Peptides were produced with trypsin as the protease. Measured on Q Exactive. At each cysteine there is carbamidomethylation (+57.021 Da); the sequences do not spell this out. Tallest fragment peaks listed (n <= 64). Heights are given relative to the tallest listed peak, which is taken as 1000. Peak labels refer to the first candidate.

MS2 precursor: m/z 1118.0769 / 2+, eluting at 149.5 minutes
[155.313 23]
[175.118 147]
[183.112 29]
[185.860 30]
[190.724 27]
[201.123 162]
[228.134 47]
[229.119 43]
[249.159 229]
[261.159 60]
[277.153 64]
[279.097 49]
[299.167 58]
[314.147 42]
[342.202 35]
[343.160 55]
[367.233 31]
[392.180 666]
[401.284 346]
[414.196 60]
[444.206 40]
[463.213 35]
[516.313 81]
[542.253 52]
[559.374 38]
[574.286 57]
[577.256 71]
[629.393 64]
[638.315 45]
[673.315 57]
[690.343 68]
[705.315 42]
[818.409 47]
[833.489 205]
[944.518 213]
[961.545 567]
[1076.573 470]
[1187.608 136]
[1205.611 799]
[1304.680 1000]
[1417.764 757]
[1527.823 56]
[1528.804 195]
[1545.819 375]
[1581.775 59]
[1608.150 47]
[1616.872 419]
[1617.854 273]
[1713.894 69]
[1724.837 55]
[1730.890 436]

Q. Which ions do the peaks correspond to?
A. y1 = 175.118; y3 = 401.284; y4 = 516.313; y5 = 629.393; y7 = 833.489; y8 = 961.545; y9 = 1076.573; y10 = 1205.611; y11 = 1304.680; y12 = 1417.764; y13 = 1545.819; y14 = 1616.872; y15 = 1730.890; b2 = 277.153; b3 = 392.180; b6 = 690.343; b7 = 818.409; y8-NH3 = 944.518; y10-H2O = 1187.608; y13-H2O = 1527.823; y13-NH3 = 1528.804; y15-NH3 = 1713.894; b6-NH3 = 673.315; a2 = 249.159; int(DI-CO) = 201.123; int(IN) = 228.134; int(DI) = 229.119; int(FL) = 261.159; int(YD) = 279.097; int(NAQ) = 314.147; int(LVE) = 342.202; int(DIN) = 343.160; int(DINA) = 414.196

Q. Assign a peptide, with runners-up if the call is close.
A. LYDINAQLVEDQGFLDLLR
Confidence: probable, 90%

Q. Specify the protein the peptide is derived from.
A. AP complex subunit beta (MEDL_9246, A0A8S3QFL2), residues 148 to 166.

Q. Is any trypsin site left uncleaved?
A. Missed sites: 0.